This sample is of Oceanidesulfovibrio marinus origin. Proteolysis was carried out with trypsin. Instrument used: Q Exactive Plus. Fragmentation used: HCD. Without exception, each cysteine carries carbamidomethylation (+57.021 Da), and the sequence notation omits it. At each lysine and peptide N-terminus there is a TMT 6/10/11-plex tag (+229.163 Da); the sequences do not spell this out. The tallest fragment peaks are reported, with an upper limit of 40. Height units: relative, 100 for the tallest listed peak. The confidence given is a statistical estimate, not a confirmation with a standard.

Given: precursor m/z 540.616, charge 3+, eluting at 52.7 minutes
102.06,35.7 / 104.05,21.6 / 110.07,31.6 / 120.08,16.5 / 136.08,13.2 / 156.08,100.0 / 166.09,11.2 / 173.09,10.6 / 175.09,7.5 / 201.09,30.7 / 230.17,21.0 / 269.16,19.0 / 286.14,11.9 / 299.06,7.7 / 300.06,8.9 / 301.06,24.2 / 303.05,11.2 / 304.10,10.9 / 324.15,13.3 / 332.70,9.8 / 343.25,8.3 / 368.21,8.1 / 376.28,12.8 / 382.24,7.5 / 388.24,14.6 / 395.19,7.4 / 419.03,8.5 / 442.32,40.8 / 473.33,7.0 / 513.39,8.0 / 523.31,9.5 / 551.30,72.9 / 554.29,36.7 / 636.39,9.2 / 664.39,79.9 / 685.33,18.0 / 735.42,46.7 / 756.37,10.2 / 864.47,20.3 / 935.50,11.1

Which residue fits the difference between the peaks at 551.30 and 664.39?
A residue mass of 113.08, that of leucine or isoleucine (L/I), matches the observed gap of 113.09.

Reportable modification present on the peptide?
The answer is no.

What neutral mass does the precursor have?
From (m/z − 1.00728) × 3 we get 1618.826 Da.

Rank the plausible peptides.
GTYLAEAMGDLIH
Reliability: near certain, 99%
Other candidates: none in contention

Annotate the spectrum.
{"156.08": "y1+", "269.16": "y2+", "382.24": "y3+", "554.29": "y5+", "685.33": "y6+", "756.37": "y7+", "388.24": "b2+", "551.30": "b3+", "664.39": "b4+", "735.42": "b5+", "864.47": "b6+", "935.50": "b7+", "523.31": "a3+", "636.39": "a4+", "173.09": "int AE-CO", "201.09": "int AE", "286.14": "int GDL", "304.10": "int MGD", "102.06": "imm E", "104.05": "imm M", "110.07": "imm H", "136.08": "imm Y", "230.17": "intact tag"}

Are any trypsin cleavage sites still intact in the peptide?
None present.